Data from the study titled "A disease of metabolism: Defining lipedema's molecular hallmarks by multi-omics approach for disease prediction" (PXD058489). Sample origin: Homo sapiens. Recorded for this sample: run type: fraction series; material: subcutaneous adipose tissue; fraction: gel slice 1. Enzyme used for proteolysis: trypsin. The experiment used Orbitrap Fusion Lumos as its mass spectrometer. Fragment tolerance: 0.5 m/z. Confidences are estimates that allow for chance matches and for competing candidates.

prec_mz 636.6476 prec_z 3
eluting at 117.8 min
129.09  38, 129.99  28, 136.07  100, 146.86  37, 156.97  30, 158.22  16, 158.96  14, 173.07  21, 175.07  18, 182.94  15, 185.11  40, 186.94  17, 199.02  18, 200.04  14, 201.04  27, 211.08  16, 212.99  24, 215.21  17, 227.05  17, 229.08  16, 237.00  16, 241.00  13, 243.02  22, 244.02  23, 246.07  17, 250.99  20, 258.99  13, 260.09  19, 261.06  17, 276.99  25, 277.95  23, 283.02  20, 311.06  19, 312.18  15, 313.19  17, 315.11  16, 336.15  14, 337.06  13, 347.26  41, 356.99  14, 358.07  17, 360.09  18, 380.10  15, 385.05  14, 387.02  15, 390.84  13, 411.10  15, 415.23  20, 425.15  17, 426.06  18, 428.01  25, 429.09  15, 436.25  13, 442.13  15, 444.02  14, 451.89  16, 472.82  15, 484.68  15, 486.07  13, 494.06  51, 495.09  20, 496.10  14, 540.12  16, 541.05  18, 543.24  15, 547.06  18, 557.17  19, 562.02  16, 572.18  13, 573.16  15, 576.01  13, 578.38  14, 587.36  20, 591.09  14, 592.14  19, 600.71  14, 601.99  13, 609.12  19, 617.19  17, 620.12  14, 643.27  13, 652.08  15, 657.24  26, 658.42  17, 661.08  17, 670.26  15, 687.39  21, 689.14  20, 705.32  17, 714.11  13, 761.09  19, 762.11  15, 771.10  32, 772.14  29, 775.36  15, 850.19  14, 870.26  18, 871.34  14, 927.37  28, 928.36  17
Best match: IAQDLEM[Oxidation]YGVNYFSIK with an M+1 precursor
Certainty: 0.90
Next best: EKEAAASEIEAVSVAM[Oxidation]EK, probability 0.05
More than one peptide fits the precursor and some of the fragments.
PTMs: oxidation on M7
Calculated monoisotopic mass: 1905.9183 Da
Share of listed intensity explained: 29%
Bond coverage: 13 of 15
Annotated peaks (top candidate): y1-18 at 129.09 | Imm-Y at 136.07 | y1 at 146.86 | a2 at 156.97 | b2 at 185.11 | y2 at 260.09 | b3 at 313.19 | y3 at 347.26 | b4 at 428.01 | y4 at 494.06 | y4 iso1 at 495.09 | b5 at 541.05 | y5 at 657.24 | b6 at 670.26 | y6 at 771.10 | y7 at 870.26 | y8 at 927.37 | y8 iso1 at 928.36